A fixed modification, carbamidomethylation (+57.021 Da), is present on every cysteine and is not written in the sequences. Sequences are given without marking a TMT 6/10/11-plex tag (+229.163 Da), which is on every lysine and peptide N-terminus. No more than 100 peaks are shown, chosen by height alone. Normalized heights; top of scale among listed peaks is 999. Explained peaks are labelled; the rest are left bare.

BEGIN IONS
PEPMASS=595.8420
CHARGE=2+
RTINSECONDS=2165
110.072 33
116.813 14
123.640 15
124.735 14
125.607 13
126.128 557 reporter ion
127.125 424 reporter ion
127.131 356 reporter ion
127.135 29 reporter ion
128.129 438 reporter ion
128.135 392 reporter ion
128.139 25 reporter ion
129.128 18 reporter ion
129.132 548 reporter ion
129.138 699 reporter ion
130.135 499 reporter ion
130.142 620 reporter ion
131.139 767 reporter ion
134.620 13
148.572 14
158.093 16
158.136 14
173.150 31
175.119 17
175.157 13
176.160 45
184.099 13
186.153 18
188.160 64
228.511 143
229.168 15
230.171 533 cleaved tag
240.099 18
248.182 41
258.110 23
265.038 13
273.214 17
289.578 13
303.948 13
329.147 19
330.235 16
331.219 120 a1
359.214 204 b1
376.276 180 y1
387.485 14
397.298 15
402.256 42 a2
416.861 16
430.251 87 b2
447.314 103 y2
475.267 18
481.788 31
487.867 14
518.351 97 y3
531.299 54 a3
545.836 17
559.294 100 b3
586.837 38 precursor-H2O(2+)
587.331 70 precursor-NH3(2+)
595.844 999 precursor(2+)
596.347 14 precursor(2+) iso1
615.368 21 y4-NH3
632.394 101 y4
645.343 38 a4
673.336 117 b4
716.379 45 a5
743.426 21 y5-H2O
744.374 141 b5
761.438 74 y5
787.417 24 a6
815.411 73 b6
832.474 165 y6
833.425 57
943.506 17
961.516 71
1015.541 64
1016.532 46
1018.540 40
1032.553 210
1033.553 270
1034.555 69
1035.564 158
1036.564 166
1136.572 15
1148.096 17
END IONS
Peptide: EAENAAK (prob. 99%)
Mods: only the fixed ones
Molecular formula: C45[13C]8H89N11[15N]2O17
Error: -1.2 ppm
Intensity explained: 82%

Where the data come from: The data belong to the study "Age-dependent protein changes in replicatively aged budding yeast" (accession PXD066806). The biological material was derived from Saccharomyces cerevisiae. The study asks which nuclear proteins change in abundance in the earliest stages of replicative aging in budding yeast. Nuclei from young daughter cells (about 0-2 generations) and moderately aged mother cells (about 6-7 generations) from mini-chemostat aging devices were compared by TMT proteomics, with 5 biological replicates per group multiplexed together. Peptides were generated by digestion with trypsin. Data acquired on Q Exactive.